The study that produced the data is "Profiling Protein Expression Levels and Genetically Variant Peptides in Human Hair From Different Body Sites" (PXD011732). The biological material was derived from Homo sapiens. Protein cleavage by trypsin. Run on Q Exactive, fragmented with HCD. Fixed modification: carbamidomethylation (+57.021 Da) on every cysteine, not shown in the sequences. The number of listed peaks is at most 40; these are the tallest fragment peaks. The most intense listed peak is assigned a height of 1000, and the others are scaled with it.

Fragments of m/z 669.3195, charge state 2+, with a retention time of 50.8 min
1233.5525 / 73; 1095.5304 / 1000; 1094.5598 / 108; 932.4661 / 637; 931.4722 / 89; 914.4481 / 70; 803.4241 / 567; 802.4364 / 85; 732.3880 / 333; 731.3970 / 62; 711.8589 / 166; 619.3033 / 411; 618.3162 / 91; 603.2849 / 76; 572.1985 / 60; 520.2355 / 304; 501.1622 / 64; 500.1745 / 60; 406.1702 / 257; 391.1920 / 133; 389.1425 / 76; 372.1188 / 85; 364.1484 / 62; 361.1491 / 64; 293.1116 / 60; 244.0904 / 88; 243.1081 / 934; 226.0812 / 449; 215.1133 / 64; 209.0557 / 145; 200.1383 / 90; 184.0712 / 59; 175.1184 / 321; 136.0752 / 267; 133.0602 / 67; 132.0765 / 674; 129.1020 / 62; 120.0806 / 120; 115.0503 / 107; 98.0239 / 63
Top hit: NQYEALVETN(deam)R - 0.98
Calculated monoisotopic mass: 1336.6259 Da; Backbone bonds with an ion: 8 of 10; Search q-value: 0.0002; Protein: Keratin, type I cuticular Ha3-II (KRT33B, Q14525); Location: 230-240; Species: Homo sapiens; Measured neutral mass: 1336.624 Da; Residues whose order the peaks leave open: N1-Q2, T9-N10
Identified fragments:
  136.08 immonium Y
  175.12 y1
  215.11 a2
  226.08 b2-NH3
  243.11 b2
  293.11 int YE
  364.15 int YEA
  389.14 b3-NH3
  391.19 y3
  406.17 b3
  520.24 y4
  619.30 y5
  732.39 y6
  803.42 y7
  914.45 y8-H2O
  932.47 y8
  1095.53 y9